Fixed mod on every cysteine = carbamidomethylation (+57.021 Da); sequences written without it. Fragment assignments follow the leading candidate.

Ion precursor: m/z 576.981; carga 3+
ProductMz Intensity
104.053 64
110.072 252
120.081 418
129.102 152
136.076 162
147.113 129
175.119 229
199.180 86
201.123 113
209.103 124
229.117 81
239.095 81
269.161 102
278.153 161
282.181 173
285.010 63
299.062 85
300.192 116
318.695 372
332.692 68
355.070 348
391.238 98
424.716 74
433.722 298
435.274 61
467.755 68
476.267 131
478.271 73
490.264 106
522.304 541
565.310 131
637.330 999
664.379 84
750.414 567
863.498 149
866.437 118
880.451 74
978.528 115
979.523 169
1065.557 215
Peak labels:
y1: 175.119
y3: 435.274
y4: 522.304
y5: 637.330
y6: 750.414
y7: 863.498
y8: 978.528
y9: 1065.557
b2: 209.103
b5: 565.310
b6: 664.379
b6++: 332.692
b8: 866.437
b8++: 433.722
b9: 979.523
b9++: 490.264
b8-H2O++: 424.716
internal EV-CO: 201.123
internal EV: 229.117
H immonium: 110.072
F immonium: 120.081
Possible peptides:
1. HAKEVVSDLIDSFLR (confidence 0.99)
Mods: none
Monoisotopic mass: 1727.9206 Da
Cleavages seen: 10 of 14
Taxon: Homo sapiens

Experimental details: The origin of the sample is Homo sapiens. Enzymatic digestion was performed using trypsin. Fragmentation type: HCD.